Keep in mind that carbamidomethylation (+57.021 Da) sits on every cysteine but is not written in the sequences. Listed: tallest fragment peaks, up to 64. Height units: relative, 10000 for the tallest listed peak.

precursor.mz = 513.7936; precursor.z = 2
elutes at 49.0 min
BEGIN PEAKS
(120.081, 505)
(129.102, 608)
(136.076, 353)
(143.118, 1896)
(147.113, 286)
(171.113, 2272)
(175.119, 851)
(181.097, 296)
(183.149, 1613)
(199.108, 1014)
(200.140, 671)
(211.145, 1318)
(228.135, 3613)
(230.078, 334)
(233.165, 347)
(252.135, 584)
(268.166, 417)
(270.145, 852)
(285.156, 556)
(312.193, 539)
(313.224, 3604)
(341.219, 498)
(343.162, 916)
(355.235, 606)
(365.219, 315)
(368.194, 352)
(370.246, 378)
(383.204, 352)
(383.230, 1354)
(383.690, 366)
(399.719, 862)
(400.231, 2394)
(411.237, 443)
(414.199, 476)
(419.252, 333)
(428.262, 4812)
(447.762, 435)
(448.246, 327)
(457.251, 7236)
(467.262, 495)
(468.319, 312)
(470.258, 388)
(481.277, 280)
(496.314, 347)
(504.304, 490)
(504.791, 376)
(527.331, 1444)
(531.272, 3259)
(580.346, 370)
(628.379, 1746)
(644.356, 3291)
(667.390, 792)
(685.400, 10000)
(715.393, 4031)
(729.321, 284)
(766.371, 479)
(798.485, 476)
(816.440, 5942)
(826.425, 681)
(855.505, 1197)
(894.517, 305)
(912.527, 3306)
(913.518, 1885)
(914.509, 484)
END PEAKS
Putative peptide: LPTAIMPQR
P(correct): 0.99
Modifications: none
Molecular formula: C45H79N13O12S
Error: +3.4 ppm
Matched intensity: 42%
Bonds covered: 7 of 8
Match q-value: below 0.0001
Precursor neutral mass: 1025.573 Da
Order not fixed by the main ion series: P7-Q8
Fragment assignments: 175.12 y1 +R; 400.23 y3 +PQ; 531.27 y4 +M; 644.36 y5 +I; 715.39 y6 +A; 816.44 y7 +T; 457.25 y8 2+ +P; 211.15 b2 +LP; 312.19 b3 +T; 383.23 b4 +A; 496.31 b5 +I; 383.20 y3-NH3; 399.72 y7-H2O 2+; 448.25 y8-H2O 2+; 365.22 b4-H2O; 183.15 a2; 355.24 a4; 468.32 a5; 504.79 precursor-H2O 2+; 252.14 PTA-H2O internal; 270.15 PTA internal

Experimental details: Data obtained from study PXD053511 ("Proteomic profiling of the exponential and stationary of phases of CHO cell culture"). Source organism: Cricetulus griseus. Experimental condition: strain: CHO-K1GS (non-antibody producing); material: cell pellet; medium: CD FortiCHO with 4 mM L-glutamine; treatment: cycloheximide before harvest; dose: 100 µg/ml for 5 min; time: 96 h (exponential phase). The protein sample was treated with trypsin for digestion. Note that the data were acquired on Orbitrap Eclipse with HCD fragmentation.